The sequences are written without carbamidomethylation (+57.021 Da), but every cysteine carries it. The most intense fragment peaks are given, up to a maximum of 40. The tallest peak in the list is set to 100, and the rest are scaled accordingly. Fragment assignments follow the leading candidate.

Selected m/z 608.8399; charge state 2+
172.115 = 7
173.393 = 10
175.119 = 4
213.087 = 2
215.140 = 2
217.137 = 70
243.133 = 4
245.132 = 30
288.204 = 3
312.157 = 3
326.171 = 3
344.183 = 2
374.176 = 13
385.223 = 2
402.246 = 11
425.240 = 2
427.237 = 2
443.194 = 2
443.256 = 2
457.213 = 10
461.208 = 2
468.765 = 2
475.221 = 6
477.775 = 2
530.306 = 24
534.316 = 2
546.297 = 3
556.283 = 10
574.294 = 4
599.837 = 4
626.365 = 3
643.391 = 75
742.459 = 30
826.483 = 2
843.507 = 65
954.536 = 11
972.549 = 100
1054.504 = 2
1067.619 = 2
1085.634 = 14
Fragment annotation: 175.12 [y1] | 215.14 [internal LE-28] | 217.14 [a2] | 243.13 [internal LE] | 245.13 [b2] | 288.20 [y2] | 326.17 [internal LET-18] | 344.18 [internal LET] | 374.18 [b3] | 385.22 [y3-17] | 402.25 [y3] | 457.21 [b4-18] | 475.22 [b4] | 477.78 [y8-18(2+)] | 530.31 [y4] | 534.32 [y9-18(2+)] | 546.30 [a5] | 556.28 [b5-18] | 574.29 [b5] | 599.84 [precursor-18(2+)] | 626.37 [y5-17] | 643.39 [y5] | 742.46 [y6] | 826.48 [y7-17] | 843.51 [y7] | 954.54 [y8-18] | 972.55 [y8] | 1067.62 [y9-18] | 1085.63 [y9]
Candidates, best first:
  MLETVLQNLR (confidence 0.99)
Elemental formula: C52H93N15O16S
Monoisotopic mass: 1215.6645 Da
Precursor mass error: +0.6 ppm
Explained intensity: 93%
Protein match: Tryptophan synthase alpha chain (trpA, A0A0D8FRM7)
Location: 1-10
Species: Ferrimicrobium acidiphilum
Observed mass: 1215.665 Da
Stretches of unproven order: none

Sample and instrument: Biological source: Ferrimicrobium acidiphilum DSM 19497. Sample details: run type: fraction series; strain: DSM 19497; material: cells; fraction: basic reverse phase fraction 04. Cleaved with trypsin. The instrument was Orbitrap Fusion, and the fragmentation method was HCD.